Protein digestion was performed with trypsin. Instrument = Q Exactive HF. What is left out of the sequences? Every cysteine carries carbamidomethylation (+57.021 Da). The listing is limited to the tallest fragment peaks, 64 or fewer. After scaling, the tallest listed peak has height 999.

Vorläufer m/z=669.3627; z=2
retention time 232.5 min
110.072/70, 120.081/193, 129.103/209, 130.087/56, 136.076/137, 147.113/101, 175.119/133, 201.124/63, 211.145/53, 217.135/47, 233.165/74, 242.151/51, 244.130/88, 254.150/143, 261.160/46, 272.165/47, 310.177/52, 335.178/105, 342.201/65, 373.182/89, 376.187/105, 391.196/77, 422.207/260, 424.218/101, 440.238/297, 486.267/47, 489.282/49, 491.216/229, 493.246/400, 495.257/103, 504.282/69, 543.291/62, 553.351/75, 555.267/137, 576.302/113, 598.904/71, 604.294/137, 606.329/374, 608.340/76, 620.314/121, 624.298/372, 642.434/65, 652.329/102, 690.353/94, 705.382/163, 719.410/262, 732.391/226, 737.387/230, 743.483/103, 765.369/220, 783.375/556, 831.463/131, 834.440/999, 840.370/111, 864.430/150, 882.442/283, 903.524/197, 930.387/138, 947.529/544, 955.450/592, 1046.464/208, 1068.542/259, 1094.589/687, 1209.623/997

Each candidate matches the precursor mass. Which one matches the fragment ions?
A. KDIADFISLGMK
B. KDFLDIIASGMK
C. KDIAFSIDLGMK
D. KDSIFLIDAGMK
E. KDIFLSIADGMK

B.

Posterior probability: 0.99
Peak assignments:
- 147.113: y1
- 335.178: y3
- 422.207: y4
- 493.246: y5
- 606.329: y6
- 719.410: y7
- 834.440: y8
- 947.529: y9
- 1094.589: y10
- 1209.623: y11
- 244.130: b2
- 391.196: b3
- 504.282: b4
- 732.391: b6
- 129.103: y1-H2O
- 130.087: y1-NH3
- 486.267: b4-H2O
- 233.165: int. FL-CO
- 261.160: int. FL
- 342.201: int. LDI
- 376.187: int. DFL
- 491.216: int. DFLD
- 120.081: immonium F
Apparently also in the isolation window: ASILSMLEANYK, charge 2, m/z 670.35; its peaks: y2 310.177, y3 424.218, y4 495.257, y5 624.298, y6 737.387, y8 955.450, y9 1068.542